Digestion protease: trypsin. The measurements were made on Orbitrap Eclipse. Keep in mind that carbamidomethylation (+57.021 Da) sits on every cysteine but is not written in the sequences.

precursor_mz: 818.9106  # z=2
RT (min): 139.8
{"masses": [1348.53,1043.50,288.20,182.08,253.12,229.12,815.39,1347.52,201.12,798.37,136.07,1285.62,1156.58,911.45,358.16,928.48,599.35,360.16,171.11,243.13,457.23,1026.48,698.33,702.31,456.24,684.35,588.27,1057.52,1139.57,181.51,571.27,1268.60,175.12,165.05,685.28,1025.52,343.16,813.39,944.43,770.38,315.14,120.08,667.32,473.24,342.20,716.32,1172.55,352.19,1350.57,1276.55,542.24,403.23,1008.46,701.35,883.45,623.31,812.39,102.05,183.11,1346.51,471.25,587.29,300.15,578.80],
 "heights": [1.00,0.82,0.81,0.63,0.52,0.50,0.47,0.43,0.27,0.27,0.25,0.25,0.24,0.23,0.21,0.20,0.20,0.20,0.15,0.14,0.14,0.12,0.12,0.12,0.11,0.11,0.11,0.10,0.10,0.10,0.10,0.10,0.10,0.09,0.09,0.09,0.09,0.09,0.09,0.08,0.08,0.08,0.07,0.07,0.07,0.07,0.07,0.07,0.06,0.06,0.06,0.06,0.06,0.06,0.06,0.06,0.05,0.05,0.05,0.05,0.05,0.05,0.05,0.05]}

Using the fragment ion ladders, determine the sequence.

The neutral mass is 1635.807 Da for the 2+ precursor at m/z 818.9106.

y series, read from the C-terminus, beginning at water plus a proton (19.018):
y1 182.08: +163.06 = Y
y2 253.12: +71.04 = A
y3 352.19: +99.07 = V
Last y ion to MH+: 1284.62 = a gap, not read here

The b series goes from the N-terminus, and its starting value is a proton (1.007):
b2 229.12: +228.11 = possibly D + L/I, or E + V, or M + P (order not shown)
b3 360.16: +131.04 = M
b4 473.24: +113.08 = L/I
b5 588.27: +115.03 = D
b6 702.31: +114.04 = N
b7 815.39: +113.08 = L/I
b8 928.48: +113.09 = L/I
b9 1043.50: +115.02 = D
b10 1156.58: +113.08 = L/I
b11 1285.62: +129.04 = E
Difference between MH+ less water and the last b ion: 333.18 = a gap, not read here

That gives (228.11 Da)MLDNLLDLEVAY; these steps do not settle the rest. Mass does not tell L from I, so L stands for either.

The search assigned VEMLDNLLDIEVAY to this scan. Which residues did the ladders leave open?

228.11 = VE (calculated 228.111)
Its calculated mass is 1635.807 Da, and the precursor gives 1635.807.

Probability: 99%
Fragment assignments:
182.08  y1
253.12  y2
352.19  y3
229.12  b2
360.16  b3
473.24  b4
588.27  b5
702.31  b6
815.39  b7
928.48  b8
1043.50  b9
1156.58  b10
1285.62  b11
685.28  b6-NH3
798.37  b7-NH3
911.45  b8-NH3
1026.48  b9-NH3
1139.57  b10-NH3
1268.60  b11-NH3
201.12  a2
171.11  VA internal
243.13  IE internal
300.15  EVA internal
342.20  LLD internal
343.16  LDN internal
358.16  DIE internal
456.24  LDNL internal
457.23  DIEV internal
102.05  imm. E
136.07  imm. Y